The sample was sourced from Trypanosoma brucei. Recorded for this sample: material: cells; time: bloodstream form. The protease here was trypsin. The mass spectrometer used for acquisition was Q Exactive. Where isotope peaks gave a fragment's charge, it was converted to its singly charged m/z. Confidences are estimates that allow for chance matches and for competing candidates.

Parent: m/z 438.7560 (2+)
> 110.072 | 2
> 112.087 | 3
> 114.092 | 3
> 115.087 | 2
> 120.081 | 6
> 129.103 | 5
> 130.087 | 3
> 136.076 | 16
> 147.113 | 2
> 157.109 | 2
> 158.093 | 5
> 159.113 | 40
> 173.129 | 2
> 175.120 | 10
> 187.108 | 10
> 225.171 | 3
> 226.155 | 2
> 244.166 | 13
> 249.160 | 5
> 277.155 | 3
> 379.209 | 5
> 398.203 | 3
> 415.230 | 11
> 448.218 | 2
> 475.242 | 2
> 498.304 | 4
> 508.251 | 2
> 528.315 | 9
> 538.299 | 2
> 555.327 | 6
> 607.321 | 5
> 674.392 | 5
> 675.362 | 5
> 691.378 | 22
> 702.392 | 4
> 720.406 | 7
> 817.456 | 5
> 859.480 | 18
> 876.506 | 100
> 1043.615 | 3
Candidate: RLVEGFR, probability 99%
PTMs: none; Chemical formula: C39H65N13O10; Theoretical neutral mass: 875.4977 Da; Matched intensity: 45%; Backbone bonds with an ion: 6 of 6; Precursor neutral mass: 875.497 Da
Peaks accounted for: {"175.12": "y1", "379.21": "y3", "508.25": "y4", "607.32": "y5", "720.41": "y6", "498.30": "b4", "555.33": "b5", "702.39": "b6", "157.11": "y1-H2O", "158.09": "y1-NH3", "538.30": "b5-NH3", "876.51": "precursor", "112.09": "R-NH3 immonium", "120.08": "F immonium"}